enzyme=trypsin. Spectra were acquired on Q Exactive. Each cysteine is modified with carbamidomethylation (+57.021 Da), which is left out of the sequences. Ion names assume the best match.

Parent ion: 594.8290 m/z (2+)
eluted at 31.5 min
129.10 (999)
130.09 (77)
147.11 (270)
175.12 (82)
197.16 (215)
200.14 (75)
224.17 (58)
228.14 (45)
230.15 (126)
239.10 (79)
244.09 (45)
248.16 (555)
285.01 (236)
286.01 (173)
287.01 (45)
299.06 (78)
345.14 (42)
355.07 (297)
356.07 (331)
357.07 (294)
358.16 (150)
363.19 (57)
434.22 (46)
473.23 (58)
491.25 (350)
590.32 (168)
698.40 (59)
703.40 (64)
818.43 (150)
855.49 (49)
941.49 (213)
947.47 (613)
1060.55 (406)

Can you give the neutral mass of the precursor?
Take the m/z, subtract 1.00728, multiply what remains by 2, and you get 1187.643 Da.

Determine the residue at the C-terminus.
Lysine (K)

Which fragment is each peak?
129.10 y1-H2O; 947.47 y9; 248.16 y2; 1060.55 y10; 491.25 y5; 147.11 y1; 941.49 b9; 590.32 y6; 818.43 y8; 358.16 internal-IED; 230.15 y2-H2O; 130.09 y1-NH3; 703.40 y7; 698.40 b6; 224.17 b2-H2O; 363.19 y3; 434.22 y4; 228.14 internal-VGA; 244.09 internal-GAD; 345.14 internal-GADT

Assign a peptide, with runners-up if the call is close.
#1 KIEDLVGADTK (confidence 99%)

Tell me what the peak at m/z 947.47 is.
For m/z 947.47, the assignment is y9: the last 9 residues (EDLVGADTK), charge 1+.

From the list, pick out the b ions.
b6 and b9.

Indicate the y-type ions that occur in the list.
y1, y2, y3, y4, y5, y6, y7, y8, y9 and y10.